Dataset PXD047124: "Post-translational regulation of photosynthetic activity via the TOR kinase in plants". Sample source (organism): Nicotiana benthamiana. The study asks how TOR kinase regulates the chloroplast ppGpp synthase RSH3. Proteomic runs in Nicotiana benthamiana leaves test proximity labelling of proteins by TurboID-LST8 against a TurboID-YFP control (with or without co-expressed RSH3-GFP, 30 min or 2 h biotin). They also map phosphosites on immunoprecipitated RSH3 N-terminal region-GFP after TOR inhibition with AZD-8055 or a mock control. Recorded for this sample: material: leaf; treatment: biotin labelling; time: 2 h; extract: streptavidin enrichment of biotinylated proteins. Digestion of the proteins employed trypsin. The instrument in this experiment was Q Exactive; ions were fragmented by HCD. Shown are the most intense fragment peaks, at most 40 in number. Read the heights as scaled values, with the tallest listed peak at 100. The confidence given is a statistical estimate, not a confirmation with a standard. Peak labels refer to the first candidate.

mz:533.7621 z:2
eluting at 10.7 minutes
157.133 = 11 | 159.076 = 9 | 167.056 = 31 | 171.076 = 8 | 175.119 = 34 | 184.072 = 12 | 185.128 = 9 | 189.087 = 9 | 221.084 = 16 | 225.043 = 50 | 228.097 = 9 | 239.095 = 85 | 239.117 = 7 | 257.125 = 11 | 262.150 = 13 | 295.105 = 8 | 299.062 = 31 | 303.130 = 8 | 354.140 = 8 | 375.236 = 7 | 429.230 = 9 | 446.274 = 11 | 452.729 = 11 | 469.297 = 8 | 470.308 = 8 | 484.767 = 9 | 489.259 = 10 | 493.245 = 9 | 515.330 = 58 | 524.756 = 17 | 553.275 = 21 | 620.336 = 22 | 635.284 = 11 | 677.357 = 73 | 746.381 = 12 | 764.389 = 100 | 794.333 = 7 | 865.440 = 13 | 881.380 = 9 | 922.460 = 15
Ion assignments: 157.133 = int AL-CO; 159.076 = int GT; 171.076 = int TS-H2O; 175.119 = y1; 184.072 = b3-H2O; 185.128 = int AL; 189.087 = int TS; 262.150 = y2; 303.130 = b4; 375.236 = y3; 446.274 = y4; 452.729 = y10-H2O^2; 524.756 = precursor-H2O^2; 620.336 = y6; 677.357 = y7; 746.381 = y8-H2O; 764.389 = y8; 865.440 = y9; 922.460 = y10
Putative peptide: GSGTSGSSALSR
Estimated probability: 99%
Formula: C40H71N15O19
Mass error: +4.3 ppm
Backbone bonds with an ion: 9 of 11
Measured neutral mass: 1065.510 Da